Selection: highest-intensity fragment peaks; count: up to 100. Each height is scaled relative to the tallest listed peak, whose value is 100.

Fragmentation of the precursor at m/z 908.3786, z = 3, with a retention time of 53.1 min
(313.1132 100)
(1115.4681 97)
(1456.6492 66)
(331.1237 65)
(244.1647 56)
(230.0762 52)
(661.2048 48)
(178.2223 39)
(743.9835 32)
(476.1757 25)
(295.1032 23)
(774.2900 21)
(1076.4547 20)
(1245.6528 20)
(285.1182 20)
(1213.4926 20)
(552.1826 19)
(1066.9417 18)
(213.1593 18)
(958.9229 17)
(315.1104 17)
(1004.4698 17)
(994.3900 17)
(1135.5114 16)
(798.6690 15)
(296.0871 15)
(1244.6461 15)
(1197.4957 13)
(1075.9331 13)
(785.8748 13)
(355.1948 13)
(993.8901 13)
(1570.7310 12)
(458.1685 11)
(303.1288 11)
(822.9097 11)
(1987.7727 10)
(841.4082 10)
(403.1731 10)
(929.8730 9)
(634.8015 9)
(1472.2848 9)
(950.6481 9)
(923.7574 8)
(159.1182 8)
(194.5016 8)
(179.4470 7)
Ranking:
* DNTYPGC[+57.0215]AC[+57.0215]DIPSHMYSFSFEPK (prob. 0.90)
Mods: carbamidomethylation on C7 and carbamidomethylation on C9 | Monoisotopic mass: 2722.1138 Da | Precursor error: +0.1 ppm | Share of listed intensity explained: 56% | Cleavages seen: 9 of 22 | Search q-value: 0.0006 | Precursor neutral mass: 2722.114 Da | Order taken from the database: D1-N2, G6-I11, P12-H14, S17-E21, P22-K23
Ion assignments: 313.1132: b(3)-H2O, 1115.4681: y(19) 2+, 1456.6492: y(12), 331.1237: b(3), 244.1647: y(2), 230.0762: b(2), 661.2048: internal PGC[+57.0215]AC[+57.0215]D, 476.1757: b(4)-H2O, 1066.9417: y(18) 2+, 315.1104: internal PGC[+57.0215], 1004.4698: y(8), 1135.5114: y(9), 355.1948: y(3)-H2O, 303.1288: a(3), 841.4082: y(7)

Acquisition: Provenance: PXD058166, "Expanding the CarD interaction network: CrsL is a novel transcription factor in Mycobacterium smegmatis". The sample comes from Mycolicibacterium smegmatis. Sample conditions: material: cells; genotype: CarD-FLAG; treatment: anhydrotetracycline induction; dose: 1 ng/mL anhydrotetracycline; time: exponential phase (6 h); medium: Middlebrook 7H9 with 0.2% glycerol and 0.05% Tween 80; extract: anti-FLAG immunoprecipitation eluate. Enzymatic digestion was performed using trypsin. Spectra from Orbitrap Fusion Lumos, fragmentation method HCD.